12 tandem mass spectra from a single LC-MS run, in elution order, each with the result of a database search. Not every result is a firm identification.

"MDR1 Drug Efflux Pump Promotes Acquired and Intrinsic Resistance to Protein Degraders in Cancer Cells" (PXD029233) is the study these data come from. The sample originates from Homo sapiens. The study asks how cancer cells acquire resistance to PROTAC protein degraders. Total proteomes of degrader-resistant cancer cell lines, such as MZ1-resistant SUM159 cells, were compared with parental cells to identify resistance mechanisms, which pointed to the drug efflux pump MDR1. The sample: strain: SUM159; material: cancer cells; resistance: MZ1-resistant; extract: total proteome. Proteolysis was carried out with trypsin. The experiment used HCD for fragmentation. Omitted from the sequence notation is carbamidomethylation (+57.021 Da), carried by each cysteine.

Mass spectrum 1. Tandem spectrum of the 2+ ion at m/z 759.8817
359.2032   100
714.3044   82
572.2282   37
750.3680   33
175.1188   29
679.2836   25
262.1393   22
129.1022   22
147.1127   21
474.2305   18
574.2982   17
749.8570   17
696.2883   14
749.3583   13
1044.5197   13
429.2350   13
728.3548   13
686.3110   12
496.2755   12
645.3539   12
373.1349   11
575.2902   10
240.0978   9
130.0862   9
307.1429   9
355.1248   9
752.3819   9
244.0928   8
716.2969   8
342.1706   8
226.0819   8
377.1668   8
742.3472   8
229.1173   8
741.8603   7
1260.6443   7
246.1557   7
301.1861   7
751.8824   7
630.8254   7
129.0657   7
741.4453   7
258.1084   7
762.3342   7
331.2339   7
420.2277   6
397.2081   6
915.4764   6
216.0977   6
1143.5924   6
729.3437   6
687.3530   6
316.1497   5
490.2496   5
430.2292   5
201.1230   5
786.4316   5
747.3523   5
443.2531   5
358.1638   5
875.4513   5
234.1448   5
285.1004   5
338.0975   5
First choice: EQTGNLKQELDDK selected as M+1
Reliability: very strong, 99%
Formula: C62H104N18O26
Backbone bonds with an ion: 7 of 12
Neutral mass: 1517.749 Da (M+1 peak)
Identified fragments: 129.1022 is y1-H2O, 130.0862 is y1-NH3, 147.1127 is y1, 240.0978 is b2-H2O, 258.1084 is b2, 262.1393 is y2, 377.1668 is y3, 490.2496 is y4, 630.8254 is y11^2, 729.3437 is y6-H2O, 747.3523 is y6, 750.3680 is parent-H2O^2, 875.4513 is y7, 1260.6443 is y11

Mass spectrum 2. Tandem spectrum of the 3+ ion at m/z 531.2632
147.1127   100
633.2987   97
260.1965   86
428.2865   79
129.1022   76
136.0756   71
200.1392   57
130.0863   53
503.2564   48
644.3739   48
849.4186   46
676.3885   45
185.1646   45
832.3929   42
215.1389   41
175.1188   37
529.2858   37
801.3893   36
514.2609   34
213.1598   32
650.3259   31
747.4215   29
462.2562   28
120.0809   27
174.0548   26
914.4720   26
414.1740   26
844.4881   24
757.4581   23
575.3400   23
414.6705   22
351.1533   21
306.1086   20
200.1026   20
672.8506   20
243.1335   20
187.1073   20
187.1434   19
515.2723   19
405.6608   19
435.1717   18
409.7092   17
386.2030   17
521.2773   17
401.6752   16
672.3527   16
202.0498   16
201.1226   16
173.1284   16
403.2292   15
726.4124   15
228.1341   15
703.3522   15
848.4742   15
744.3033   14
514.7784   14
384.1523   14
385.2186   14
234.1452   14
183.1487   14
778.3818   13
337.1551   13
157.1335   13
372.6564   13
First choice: [Carbamyl]-HRDYETATLSDIK
Reliability: weak, 55%
Neutral mass: 1590.768 Da
Identified fragments: 129.1022 is y1-H2O, 130.0863 is y1-NH3, 136.0756 is immonium Y, 147.1127 is y1, 260.1965 is y2, 372.6564 is b5^2, 414.1740 is b6-H2O^2, 414.6705 is b6-NH3^2, 435.1717 is b3-NH3, 462.2562 is y4, 575.3400 is y5, 676.3885 is y6, 744.3033 is b5, 747.4215 is y7, 848.4742 is y8

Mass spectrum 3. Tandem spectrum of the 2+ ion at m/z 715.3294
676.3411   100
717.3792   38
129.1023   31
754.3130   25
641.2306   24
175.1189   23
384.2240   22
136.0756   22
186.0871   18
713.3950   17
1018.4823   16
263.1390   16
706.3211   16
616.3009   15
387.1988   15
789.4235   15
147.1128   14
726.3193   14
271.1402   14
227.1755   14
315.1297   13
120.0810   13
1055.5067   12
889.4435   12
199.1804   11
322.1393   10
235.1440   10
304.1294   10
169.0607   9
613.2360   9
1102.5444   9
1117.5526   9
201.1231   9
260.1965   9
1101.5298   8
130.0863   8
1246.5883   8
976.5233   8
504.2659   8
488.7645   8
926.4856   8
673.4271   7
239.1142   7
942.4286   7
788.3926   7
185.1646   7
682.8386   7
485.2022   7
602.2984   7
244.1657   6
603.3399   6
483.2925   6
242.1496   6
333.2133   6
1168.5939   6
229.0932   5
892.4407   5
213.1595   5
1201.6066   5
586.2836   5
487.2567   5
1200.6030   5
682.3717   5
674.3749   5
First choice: W[Oxidation]GDEHIPGSPYR
Reliability: very weak, 35%
Neutral mass: 1428.644 Da
Identified fragments: 136.0756 is immonium Y, 175.1189 is y1, 613.2360 is a5, 641.2306 is b5, 676.3411 is y6, 706.3211 is parent-H2O^2, 726.3193 is a6, 754.3130 is b6, 789.4235 is y7, 926.4856 is y8

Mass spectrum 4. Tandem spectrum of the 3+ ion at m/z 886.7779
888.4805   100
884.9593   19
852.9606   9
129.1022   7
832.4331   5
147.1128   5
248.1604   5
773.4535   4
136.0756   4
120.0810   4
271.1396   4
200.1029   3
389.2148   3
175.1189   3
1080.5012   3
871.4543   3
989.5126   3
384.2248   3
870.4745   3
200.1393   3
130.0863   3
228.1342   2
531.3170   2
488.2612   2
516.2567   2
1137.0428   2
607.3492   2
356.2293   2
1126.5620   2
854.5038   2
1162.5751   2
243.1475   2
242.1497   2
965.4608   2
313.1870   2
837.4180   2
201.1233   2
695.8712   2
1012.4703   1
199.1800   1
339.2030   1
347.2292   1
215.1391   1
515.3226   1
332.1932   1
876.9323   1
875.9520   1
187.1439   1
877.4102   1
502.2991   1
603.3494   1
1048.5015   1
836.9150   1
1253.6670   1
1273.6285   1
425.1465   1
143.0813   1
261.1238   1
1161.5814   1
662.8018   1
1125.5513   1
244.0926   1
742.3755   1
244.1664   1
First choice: AAGALLTEGEACHM[Oxidation]SLSSPELGPLTK selected as M+2
Reliability: strong, 90%
Formula: C112H186N30O40S2
Backbone bonds with an ion: 10 of 25
Neutral mass: 2657.312 Da (M+2 peak)
Identified fragments: 129.1022 is y1-H2O, 130.0863 is y1-NH3, 143.0813 is b2, 147.1128 is y1, 200.1029 is b3, 243.1475 is a4, 248.1604 is y2, 271.1396 is b4, 356.2293 is a5, 384.2248 is b5, 515.3226 is y5, 854.5038 is y8, 965.4608 is y18^2, 1048.5015 is y20-CH4SO^2, 1080.5012 is y20^2, 1137.0428 is y21^2

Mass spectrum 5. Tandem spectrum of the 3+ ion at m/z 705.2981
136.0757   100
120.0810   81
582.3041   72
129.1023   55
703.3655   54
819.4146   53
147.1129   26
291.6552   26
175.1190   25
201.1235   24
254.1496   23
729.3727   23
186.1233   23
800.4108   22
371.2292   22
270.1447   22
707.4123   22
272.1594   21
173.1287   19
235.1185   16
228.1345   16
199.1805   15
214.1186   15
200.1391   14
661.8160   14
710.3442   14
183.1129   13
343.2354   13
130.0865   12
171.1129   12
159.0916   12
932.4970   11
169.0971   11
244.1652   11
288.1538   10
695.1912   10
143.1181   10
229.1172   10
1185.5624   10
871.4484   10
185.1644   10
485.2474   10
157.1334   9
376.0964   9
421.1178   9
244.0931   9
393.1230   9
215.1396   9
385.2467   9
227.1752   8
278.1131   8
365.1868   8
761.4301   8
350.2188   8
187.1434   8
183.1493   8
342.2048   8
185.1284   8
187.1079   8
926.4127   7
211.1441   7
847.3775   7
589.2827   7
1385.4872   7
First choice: CN[Ammonia-loss]YNCPHANEAAFPFYR
Reliability: moderate, 70%
Neutral mass: 2112.872 Da
Identified fragments: 120.0810 is immonium F, 136.0757 is immonium Y, 175.1190 is y1, 291.6552 is y4^2, 365.1868 is y5^2, 393.1230 is a3, 421.1178 is b3, 485.2474 is y3, 582.3041 is y4, 661.8160 is y11^2, 695.1912 is b5, 710.3442 is y12^2, 729.3727 is y5, 800.4108 is y6, 847.3775 is y14^2, 871.4484 is y7, 1185.5624 is y10, 1385.4872 is b12

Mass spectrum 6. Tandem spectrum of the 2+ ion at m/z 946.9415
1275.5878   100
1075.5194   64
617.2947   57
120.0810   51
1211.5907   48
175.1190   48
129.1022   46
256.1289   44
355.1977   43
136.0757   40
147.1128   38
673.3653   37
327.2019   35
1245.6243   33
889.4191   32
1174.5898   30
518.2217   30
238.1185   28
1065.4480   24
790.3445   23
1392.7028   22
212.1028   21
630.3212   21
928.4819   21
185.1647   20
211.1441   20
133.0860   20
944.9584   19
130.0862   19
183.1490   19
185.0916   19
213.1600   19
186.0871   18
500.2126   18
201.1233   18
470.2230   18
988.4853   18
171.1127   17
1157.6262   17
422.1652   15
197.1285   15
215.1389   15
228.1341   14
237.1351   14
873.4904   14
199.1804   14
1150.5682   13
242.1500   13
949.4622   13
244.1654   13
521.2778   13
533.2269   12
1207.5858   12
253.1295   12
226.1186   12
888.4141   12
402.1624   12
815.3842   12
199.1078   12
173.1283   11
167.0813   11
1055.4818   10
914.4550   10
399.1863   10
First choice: FDPSAVPLPDTDM[Oxidation]DSLR selected as M+1
Reliability: moderate, 70%
Neutral mass: 1891.868 Da (M+1 peak)
Identified fragments: 120.0810 is immonium F, 175.1190 is y1, 238.1185 is internal PSA-H2O, 256.1289 is internal PSA, 355.1977 is internal PSAV, 500.2126 is b5-H2O, 518.2217 is b5, 533.2269 is y9^2, 617.2947 is b6, 815.3842 is y15^2, 1065.4480 is y9, 1211.5907 is y11-CH4SO, 1275.5878 is y11

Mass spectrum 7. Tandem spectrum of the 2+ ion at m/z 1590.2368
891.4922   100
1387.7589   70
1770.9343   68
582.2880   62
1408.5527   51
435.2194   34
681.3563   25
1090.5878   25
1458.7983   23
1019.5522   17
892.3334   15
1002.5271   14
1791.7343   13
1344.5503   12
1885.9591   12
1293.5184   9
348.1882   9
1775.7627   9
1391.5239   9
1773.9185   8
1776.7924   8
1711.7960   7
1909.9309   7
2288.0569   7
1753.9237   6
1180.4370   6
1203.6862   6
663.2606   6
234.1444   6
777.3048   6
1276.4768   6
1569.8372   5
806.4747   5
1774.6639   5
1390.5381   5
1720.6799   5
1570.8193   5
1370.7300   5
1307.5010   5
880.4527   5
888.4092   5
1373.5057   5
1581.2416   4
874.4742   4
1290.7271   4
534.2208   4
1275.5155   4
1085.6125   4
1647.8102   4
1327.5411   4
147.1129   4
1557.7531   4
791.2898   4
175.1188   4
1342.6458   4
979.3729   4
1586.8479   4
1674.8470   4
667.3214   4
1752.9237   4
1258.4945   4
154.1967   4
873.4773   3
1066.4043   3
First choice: TPSTM[Oxidation]ENDSSNLDPSQAPSLAQPLVFSNSK selected as M+1
Reliability: very strong, 98%
Formula: C133H212N36O52S
Backbone bonds with an ion: 22 of 29
Neutral mass: 3178.459 Da (M+1 peak)
Identified fragments: 147.1129 is y1, 234.1444 is y2, 348.1882 is y3, 435.2194 is y4, 534.2208 is b5, 582.2880 is y5, 663.2606 is b6, 681.3563 is y6, 777.3048 is b7, 873.4773 is y8-H2O, 874.4742 is y8-NH3, 891.4922 is y8, 892.3334 is b8, 979.3729 is b9, 1002.5271 is y9-NH3, 1019.5522 is y9, 1066.4043 is b10, 1090.5878 is y10, 1180.4370 is b11, 1203.6862 is y11, 1275.5155 is b12-H2O, 1293.5184 is b12, 1344.5503 is b13-CH4SO, 1370.7300 is y13-NH3, 1387.7589 is y13, 1390.5381 is b13-H2O, 1391.5239 is b13-NH3, 1408.5527 is b13, 1458.7983 is y14, 1557.7531 is parent-CH4SO^2, 1569.8372 is y15-NH3, 1581.2416 is parent-NH3^2, 1586.8479 is y15, 1720.6799 is b16, 1752.9237 is y17-H2O, 1753.9237 is y17-NH3, 1770.9343 is y17, 1791.7343 is b17, 1885.9591 is y18

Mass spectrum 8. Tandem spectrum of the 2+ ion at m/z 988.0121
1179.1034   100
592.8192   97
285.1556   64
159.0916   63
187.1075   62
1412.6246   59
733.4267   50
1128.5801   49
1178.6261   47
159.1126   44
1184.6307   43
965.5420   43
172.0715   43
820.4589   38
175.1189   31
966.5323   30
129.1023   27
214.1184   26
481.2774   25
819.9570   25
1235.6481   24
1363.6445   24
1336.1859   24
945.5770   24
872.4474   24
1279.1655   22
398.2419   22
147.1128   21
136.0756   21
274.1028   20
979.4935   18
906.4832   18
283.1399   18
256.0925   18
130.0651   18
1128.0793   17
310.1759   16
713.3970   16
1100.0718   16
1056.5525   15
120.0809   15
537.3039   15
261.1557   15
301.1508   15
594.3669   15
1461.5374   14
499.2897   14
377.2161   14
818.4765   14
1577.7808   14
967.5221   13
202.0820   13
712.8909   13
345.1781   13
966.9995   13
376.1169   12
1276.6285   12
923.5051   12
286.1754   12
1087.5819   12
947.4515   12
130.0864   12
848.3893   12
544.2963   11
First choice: [Carbamyl]-QLLTLSSELSQARDENK
Reliability: strong, 90%
Formula: C81H139N25O32
Backbone bonds with an ion: 8 of 16
Neutral mass: 1974.010 Da
Identified fragments: 129.1023 is y1-H2O, 130.0864 is y1-NH3, 147.1128 is y1, 172.0715 is b1, 261.1557 is y2, 285.1556 is b2, 398.2419 is b3, 481.2774 is b4-H2O, 499.2897 is b4, 594.3669 is b5-H2O, 947.4515 is y8, 979.4935 is parent-NH3^2, 1363.6445 is y12, 1577.7808 is y14

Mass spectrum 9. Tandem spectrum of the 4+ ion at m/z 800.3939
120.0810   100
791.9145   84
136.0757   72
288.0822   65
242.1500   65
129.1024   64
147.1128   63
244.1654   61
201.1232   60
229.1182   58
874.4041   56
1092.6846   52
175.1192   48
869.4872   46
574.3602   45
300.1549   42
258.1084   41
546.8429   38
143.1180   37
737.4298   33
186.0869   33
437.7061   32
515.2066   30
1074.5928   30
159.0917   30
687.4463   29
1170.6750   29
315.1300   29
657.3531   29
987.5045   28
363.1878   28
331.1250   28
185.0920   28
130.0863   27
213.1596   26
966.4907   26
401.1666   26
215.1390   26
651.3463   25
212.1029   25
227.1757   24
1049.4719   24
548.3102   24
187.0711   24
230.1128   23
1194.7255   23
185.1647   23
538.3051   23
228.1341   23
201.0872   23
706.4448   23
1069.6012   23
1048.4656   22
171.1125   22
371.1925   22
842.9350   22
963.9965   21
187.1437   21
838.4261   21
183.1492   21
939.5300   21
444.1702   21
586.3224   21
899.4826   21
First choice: SEEM[Oxidation]QTVQQEQLLQETQALQQSFLSEK selected as M+2
Reliability: weak, 55%
Neutral mass: 3197.546 Da (M+2 peak)
Identified fragments: 120.0810 is immonium F, 129.1024 is y1-H2O, 130.0863 is y1-NH3, 147.1128 is y1, 363.1878 is y3, 838.4261 is y7, 966.4907 is y8, 987.5045 is y17-NH3^2

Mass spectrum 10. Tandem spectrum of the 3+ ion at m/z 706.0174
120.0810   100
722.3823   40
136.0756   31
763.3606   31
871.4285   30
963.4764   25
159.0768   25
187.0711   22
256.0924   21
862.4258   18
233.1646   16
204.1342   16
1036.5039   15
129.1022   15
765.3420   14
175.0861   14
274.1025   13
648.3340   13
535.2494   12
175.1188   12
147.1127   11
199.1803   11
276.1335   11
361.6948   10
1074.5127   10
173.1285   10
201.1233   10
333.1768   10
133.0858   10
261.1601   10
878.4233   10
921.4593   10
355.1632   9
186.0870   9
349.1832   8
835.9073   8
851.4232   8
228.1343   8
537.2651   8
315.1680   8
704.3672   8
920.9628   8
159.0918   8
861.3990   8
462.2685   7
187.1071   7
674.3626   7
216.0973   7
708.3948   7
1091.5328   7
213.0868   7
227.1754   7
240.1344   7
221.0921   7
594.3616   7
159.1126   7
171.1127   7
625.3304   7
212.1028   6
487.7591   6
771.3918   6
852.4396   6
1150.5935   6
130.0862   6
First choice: YGINTTDIFQTVDLW[Oxidation]EGK
Reliability: moderate, 75%
Neutral mass: 2115.030 Da
Identified fragments: 120.0810 is immonium F, 129.1022 is y1-H2O, 130.0862 is y1-NH3, 136.0756 is immonium Y, 147.1127 is y1, 159.0768 is internal EG-CO, 159.0918 is immonium W, 171.1127 is internal GI, 173.1285 is internal TV-CO, 187.0711 is internal EG, 187.1071 is y2-NH3, 201.1233 is internal TV, 204.1342 is y2, 216.0973 is internal NT, 221.0921 is b2, 228.1343 is internal IN, 233.1646 is internal IF-CO, 261.1601 is internal IF, 276.1335 is internal FQ, 315.1680 is y3-H2O, 333.1768 is y3, 535.2494 is y4, 537.2651 is y9-H2O^2, 648.3340 is y5, 763.3606 is y6, 765.3420 is b7, 861.3990 is b8-NH3, 862.4258 is y7, 878.4233 is b8, 963.4764 is y8, 1074.5127 is y9-NH3, 1091.5328 is y9

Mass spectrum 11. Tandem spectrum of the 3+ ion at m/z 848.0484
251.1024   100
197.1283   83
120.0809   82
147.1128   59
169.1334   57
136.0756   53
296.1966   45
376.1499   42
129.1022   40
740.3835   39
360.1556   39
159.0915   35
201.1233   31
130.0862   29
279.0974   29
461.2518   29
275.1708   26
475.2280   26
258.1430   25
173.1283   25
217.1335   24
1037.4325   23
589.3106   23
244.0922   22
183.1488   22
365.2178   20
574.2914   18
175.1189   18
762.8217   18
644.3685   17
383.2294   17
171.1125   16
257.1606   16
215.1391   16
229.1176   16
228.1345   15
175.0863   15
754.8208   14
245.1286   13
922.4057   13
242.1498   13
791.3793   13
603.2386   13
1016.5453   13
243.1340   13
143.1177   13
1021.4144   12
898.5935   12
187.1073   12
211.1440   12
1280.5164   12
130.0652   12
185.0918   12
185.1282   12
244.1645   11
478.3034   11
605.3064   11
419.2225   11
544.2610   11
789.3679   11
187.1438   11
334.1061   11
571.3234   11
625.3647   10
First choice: DYPVVSIEDPFDQDDW[Dioxidation]GAWQK
Reliability: strong, 90%
Formula: C115H156N26O40
Backbone bonds with an ion: 11 of 20
Neutral mass: 2541.123 Da
Identified fragments: 120.0809 is immonium F, 129.1022 is y1-H2O, 130.0862 is y1-NH3, 136.0756 is immonium Y, 147.1128 is y1, 159.0915 is immonium W, 169.1334 is internal PV-CO, 173.1283 is internal SI-CO, 187.1073 is internal VS, 197.1283 is internal PV, 201.1233 is internal SI, 215.1391 is internal IE-CO, 217.1335 is internal PF-CO, 243.1340 is internal IE, 244.0922 is internal DQ, 245.1286 is internal PF, 251.1024 is a2, 257.1606 is y2-H2O, 258.1430 is y2-NH3, 275.1708 is y2, 279.0974 is b2, 296.1966 is internal PVV, 334.1061 is internal DW[Dioxidation], 360.1556 is internal DPF, 376.1499 is b3, 383.2294 is internal PVVS, 461.2518 is y3, 574.2914 is b5, 589.3106 is y5, 603.2386 is internal PFDQD, 762.8217 is y12^2, 922.4057 is y7, 1037.4325 is y8, 1280.5164 is y10

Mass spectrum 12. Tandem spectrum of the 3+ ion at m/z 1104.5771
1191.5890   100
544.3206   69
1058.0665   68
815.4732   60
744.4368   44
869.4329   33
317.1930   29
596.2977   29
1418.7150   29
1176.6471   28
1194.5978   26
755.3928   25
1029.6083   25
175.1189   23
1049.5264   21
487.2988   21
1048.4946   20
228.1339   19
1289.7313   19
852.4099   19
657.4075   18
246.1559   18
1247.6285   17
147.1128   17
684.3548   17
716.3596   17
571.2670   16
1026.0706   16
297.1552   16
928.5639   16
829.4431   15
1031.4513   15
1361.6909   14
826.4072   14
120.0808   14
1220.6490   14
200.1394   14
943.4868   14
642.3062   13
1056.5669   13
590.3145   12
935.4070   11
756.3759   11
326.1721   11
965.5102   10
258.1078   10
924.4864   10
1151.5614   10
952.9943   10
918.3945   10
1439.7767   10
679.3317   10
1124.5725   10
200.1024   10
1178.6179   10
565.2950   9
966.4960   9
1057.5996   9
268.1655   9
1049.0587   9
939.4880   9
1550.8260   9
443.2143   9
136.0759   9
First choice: IEEAQLANPDIPLGPAENFLM[Oxidation]TLASIGGLAAR selected as M+3
Reliability: very strong, 99%
Formula: C146H238N38O47S
Backbone bonds with an ion: 22 of 31
Neutral mass: 3310.709 Da (M+3 peak)
Identified fragments: 120.0808 is immonium F, 175.1189 is y1, 200.1024 is internal AQ, 228.1339 is internal IGG, 246.1559 is y2, 268.1655 is internal PLG, 317.1930 is y3, 326.1721 is internal PDI, 443.2143 is b4, 487.2988 is y5, 544.3206 is y6, 565.2950 is internal PLGPAE, 571.2670 is b5, 657.4075 is y7, 684.3548 is b6, 744.4368 is y8, 755.3928 is b7, 815.4732 is y9, 852.4099 is b8-NH3, 869.4329 is b8, 924.4864 is y18^2, 928.5639 is y10, 952.9943 is y19^2, 966.4960 is b9, 1026.0706 is y21-CH4SO^2, 1029.6083 is y11, 1049.0587 is y21-H2O^2, 1058.0665 is y21^2, 1176.6471 is y12, 1194.5978 is b11, 1220.6490 is y24^2, 1289.7313 is y13, 1550.8260 is y15